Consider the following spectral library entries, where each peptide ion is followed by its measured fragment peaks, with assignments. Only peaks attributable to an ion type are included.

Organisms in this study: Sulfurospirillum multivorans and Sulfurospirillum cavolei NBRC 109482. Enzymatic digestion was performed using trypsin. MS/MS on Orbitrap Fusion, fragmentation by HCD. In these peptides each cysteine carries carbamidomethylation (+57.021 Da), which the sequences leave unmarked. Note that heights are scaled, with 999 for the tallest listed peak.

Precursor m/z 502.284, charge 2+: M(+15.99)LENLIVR
158.093 39 y1-NH3
175.119 446 y1
197.129 136 b2-CH4SO
233.132 735 a2
257.161 39 y2-NH3
261.127 216 b2
274.188 229 y2
326.171 81 b3-CH4SO
387.272 259 y3
390.170 125 b3
470.285 379 parent-CH4SO^2
493.771 71 parent-NH3^2
500.356 152 y4
597.373 39 y5-NH3
614.400 545 y5
725.432 107 y6-H2O
726.411 45 y6-NH3
743.443 999 y6
856.527 227 y7
Reliability: confident, 99%

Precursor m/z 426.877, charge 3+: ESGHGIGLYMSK
110.071 138 immonium H
129.102 403 y1-H2O
130.086 226 y1-NH3
136.076 999 immonium Y
143.118 229 int. GI-CO
147.113 373 y1
171.113 73 int. GI
195.088 70 int. GH
199.071 60 b2-H2O
216.134 142 y2-H2O
234.145 686 y2
264.628 49 y4^2
267.116 150 int. YM-CO
295.111 69 int. YM
334.176 65 int. GLY
365.185 426 y3
393.152 243 b4-H2O
450.173 395 b5-H2O
528.249 443 y4
563.258 255 b6-H2O
620.279 887 b7-H2O
641.334 49 y5
698.355 111 y6
733.364 114 b8-H2O
Reliability: confident, 99%

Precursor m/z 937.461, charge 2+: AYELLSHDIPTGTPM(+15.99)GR
110.071 36 immonium H
136.076 49 immonium Y
175.119 39 y1
207.113 107 a2
235.108 193 b2
243.134 37 int. EL
253.093 36 int. HD
340.125 61 int. SHD
364.150 389 b3
366.177 42 int. HDI
406.197 31 int. YEL
412.231 69 y4-CH4SO
449.240 35 a4
453.209 108 int. LSHD
476.229 141 y4
477.234 250 b4
562.324 50 a5
567.288 38 y11-CH4SO^2
590.319 73 b5
599.288 75 y11^2
610.805 31 y12-CH4SO^2
634.298 54 y6
642.804 74 y12^2
667.348 29 y13-CH4SO^2
677.353 45 b6
699.346 50 y13^2
723.890 42 y14-CH4SO^2
735.347 34 y7
755.889 71 y14^2
768.401 524 y8-CH4SO
786.416 47 a7
788.410 32 y15-CH4SO^2
796.400 56 b7-H2O
814.415 52 b7
820.410 52 y15^2
832.399 785 y8
881.485 162 y9-CH4SO
905.461 999 parent-CH4SO^2
911.426 31 b8-H2O
928.455 118 parent-H2O^2
929.437 425 b8
945.483 209 y9
996.512 187 y10-CH4SO
1014.527 72 a9
1042.522 409 b9
1060.510 212 y10
1133.570 151 y11-CH4SO
1197.569 161 y11
1220.603 234 y12-CH4SO
1284.601 235 y12
1333.686 68 y13-CH4SO
1380.684 33 b13-H2O
1397.686 66 y13
1398.690 76 b13
Reliability: confident, 99%

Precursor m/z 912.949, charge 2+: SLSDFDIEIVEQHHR
120.081 76 immonium F
173.128 419 a2
175.119 277 y1
201.123 396 b2
203.066 95 int. SD
263.103 88 int. DF
288.155 90 b3
312.178 324 y2
350.135 87 int. SDF
378.129 75 int. DFD
385.172 89 b4-H2O
403.182 179 b4
449.237 262 y3
465.162 350 int. SDFD
505.230 61 int. FDIE
522.256 71 a5
532.241 83 b5-H2O
550.251 87 b5
577.296 330 y4
580.813 135 y9^2
638.326 75 y10^2
647.268 165 b6-H2O
665.278 259 b6
706.339 540 y5
711.861 214 y11^2
760.351 78 b7-H2O
769.374 95 y12^2
778.362 86 b7
805.407 754 y6
812.890 305 y13^2
889.394 72 b8-H2O
903.943 135 parent-H2O^2
907.406 122 b8
918.491 601 y7
1002.479 40 b9-H2O
1020.490 52 b9
1029.523 67 y8-H2O
1047.534 999 y8
1160.618 426 y9
1258.623 40 y10-NH3
1275.646 461 y10
1422.714 99 y11
1537.743 47 y12
1624.772 101 y13
Reliability: confident, 99%